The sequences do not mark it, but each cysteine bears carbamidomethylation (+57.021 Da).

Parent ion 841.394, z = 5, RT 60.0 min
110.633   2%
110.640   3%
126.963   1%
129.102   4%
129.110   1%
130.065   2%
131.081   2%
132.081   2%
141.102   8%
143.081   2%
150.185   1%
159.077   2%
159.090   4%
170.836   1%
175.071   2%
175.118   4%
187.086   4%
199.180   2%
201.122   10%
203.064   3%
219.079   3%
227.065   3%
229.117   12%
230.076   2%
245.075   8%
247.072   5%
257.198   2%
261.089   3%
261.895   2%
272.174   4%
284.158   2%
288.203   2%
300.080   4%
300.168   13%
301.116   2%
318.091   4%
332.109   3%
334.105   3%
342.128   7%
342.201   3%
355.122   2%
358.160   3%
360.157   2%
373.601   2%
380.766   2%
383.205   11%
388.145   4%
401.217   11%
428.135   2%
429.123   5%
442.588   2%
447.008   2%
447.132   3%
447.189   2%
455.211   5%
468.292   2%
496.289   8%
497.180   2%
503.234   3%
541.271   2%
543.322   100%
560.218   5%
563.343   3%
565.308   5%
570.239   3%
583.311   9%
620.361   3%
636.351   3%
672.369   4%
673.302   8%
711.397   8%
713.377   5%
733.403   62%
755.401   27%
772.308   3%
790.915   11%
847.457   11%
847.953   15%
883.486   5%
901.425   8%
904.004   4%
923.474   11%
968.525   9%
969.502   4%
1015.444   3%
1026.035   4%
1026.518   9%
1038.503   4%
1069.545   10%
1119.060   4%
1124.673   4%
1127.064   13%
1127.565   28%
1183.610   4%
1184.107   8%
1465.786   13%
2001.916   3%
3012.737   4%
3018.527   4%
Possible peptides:
* LWTLSANDMEDDSMDLIDSDELLDPEDLKKPDPASLR [99%]
Modifications: none
Molecular formula: C179H284N44O68S2
Monoisotopic mass: 4201.9559 Da
Bond coverage: 20 of 36
Source protein: Anamorsin (CIAPIN1, Q6FI81)
Location: 197-233
Taxon: Homo sapiens
Residues whose order the peaks leave open: L1-W2, L4-A6, N7-D8, M9-L16, P25-E26, L28-K29, P31-D32, P33-S35
Matched peaks: 175.118 = y1; 288.203 = y2; 543.322 = y5; 755.401 = y7; 883.486 = y8; 1124.673 = y10; 620.361 = y11 2+; 1465.786 = y13; 733.403 = y13 2+; 790.915 = y14 2+; 847.457 = y15 2+; 565.308 = y15 3+; 904.004 = y16 2+; 968.525 = y17 2+; 1026.035 = y18 2+; 1069.545 = y19 2+; 713.377 = y19 3+; 1127.064 = y20 2+; 1183.610 = y21 2+; 300.168 = b2; 401.217 = b3; 672.369 = b6; 901.425 = b8; 383.205 = b3-H2O; 496.289 = b4-H2O; 1015.444 = b9-NH3; 272.174 = a2; 131.081 = SA-CO internal; 159.077 = SA internal; 175.071 = DS-CO internal; 201.122 = LS internal; 203.064 = DS internal; 219.079 = SM internal; 227.065 = ED-H2O internal; 229.117 = DL internal; 230.076 = ND internal; 245.075 = ED internal; 247.072 = DM internal; 257.198 = KK internal; 261.089 = ME internal; 300.080 = DDS-H2O internal; 301.116 = AND internal; 318.091 = DDS internal; 332.109 = SDE internal; 334.105 = DSM internal; 342.128 = DPE internal; 342.201 = DLI internal; 358.160 = DEL internal; 360.157 = MDL internal; 388.145 = SAND internal; 447.132 = EDDS internal; 447.189 = SMDL internal; 455.211 = LDPE internal; 583.311 = PEDLK internal; 711.397 = PEDLKK internal; 159.090 = immonium W; 847.953 = y15 2+ isotope; 1127.565 = y20 2+ isotope; 1184.107 = y21 2+ isotope

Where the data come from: The analysed material came from Homo sapiens. Digestion of the proteins employed trypsin. Tandem mass spectra were obtained by HCD.